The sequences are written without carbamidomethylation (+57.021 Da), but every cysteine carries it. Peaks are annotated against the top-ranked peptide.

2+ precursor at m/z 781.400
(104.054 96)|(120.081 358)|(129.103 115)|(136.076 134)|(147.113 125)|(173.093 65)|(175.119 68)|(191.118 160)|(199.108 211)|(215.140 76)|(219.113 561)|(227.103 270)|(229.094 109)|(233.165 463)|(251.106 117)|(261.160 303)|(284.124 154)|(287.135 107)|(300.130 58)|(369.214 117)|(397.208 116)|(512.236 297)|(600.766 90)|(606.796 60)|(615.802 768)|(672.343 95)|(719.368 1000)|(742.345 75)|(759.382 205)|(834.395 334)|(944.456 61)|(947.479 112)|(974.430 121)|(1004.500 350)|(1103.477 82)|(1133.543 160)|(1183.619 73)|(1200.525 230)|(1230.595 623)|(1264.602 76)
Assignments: y1 = 175.12, y7 = 719.37, y8 = 834.40, y9 = 947.48, y10 = 1004.50, y11 = 1133.54, y12 = 1230.60, y12(2+) = 615.80, y13(2+) = 672.34, b2 = 219.11, y12-18(2+) = 606.80, a2 = 191.12, int. PE-28 = 199.11, int. PE = 227.10, int. PEG = 284.12, int. LPEG = 397.21, int. PEGID = 512.24, Imm-F = 120.08
Best match: FALPEGIDPSSVSSR
Match probability: 99%
Modifications: none; Calculated mass: 1560.7784 Da; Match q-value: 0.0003; Source protein: Heat shock protein homolog (LOC116303828, A0A6P8ISI5); Observed mass: 1560.785 Da; Termini: one end was not made by the enzyme; Order not fixed by the main ion series: F1-A2, P9-S14

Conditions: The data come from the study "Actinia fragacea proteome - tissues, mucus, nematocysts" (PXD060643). The sample originates from Actinia fragacea. Recorded for this sample: extract: SDT buffer protein extract, trypsin digest. The peptides result from digestion with trypsin. Run on Q Exactive HF, fragmented with HCD.